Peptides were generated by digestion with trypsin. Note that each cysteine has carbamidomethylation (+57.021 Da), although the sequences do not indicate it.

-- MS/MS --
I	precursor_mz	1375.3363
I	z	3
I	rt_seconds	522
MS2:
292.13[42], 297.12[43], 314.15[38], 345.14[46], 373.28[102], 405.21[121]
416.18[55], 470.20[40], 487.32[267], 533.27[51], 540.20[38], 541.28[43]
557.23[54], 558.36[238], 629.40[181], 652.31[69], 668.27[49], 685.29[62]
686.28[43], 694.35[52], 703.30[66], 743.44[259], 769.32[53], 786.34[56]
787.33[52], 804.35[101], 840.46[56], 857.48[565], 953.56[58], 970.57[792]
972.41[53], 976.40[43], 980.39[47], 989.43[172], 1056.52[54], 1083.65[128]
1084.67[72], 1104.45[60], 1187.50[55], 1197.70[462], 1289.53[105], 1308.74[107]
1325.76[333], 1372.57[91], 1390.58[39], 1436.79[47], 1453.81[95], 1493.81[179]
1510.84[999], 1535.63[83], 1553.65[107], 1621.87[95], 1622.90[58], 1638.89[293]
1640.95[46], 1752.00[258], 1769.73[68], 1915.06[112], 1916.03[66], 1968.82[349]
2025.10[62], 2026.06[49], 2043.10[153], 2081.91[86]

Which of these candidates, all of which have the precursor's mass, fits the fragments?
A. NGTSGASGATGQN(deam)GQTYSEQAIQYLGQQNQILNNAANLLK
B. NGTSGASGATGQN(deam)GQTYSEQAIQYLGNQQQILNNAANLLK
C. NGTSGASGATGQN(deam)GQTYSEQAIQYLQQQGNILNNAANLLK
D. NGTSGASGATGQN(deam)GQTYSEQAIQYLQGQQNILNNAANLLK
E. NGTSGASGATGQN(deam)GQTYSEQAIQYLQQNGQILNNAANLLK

Select D (NGTSGASGATGQN(deam)GQTYSEQAIQYLQGQQNILNNAANLLK). The b and y ions that match come to 24 for A, 22 for B, 24 for C, 26 for D and 23 for E.

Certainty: 0.98
Fragment assignments: internal-QY = 292.13 | internal-QGQ = 314.15 | internal-SEQ = 345.14 | y3 = 373.28 | internal-IQY = 405.21 | internal-SEQA = 416.18 | b6-H2O = 470.20 | y4 = 487.32 | internal-QYLQ = 533.27 | b7-H2O = 557.23 | y5 = 558.36 | y6 = 629.40 | b9-H2O = 685.29 | b9-NH3 = 686.28 | b9 = 703.30 | y7 = 743.44 | b10-H2O = 786.34 | b10 = 804.35 | y8-NH3 = 840.46 | y8 = 857.48 | y9 = 970.57 | b12-NH3 = 972.41 | b12 = 989.43 | y10 = 1083.65 | b13 = 1104.45 | y11 = 1197.70 | b15 = 1289.53 | y12-NH3 = 1308.74 | y12 = 1325.76 | b16-H2O = 1372.57 | b16 = 1390.58 | y13-NH3 = 1436.79 | y13 = 1453.81 | y14-NH3 = 1493.81 | y14 = 1510.84 | b17-H2O = 1535.63 | b17 = 1553.65 | y15-NH3 = 1621.87 | y15 = 1638.89 | y16 = 1752.00 | b19 = 1769.73 | y17 = 1915.06 | b21 = 1968.82 | y18-NH3 = 2026.06 | y18 = 2043.10 | b22 = 2081.91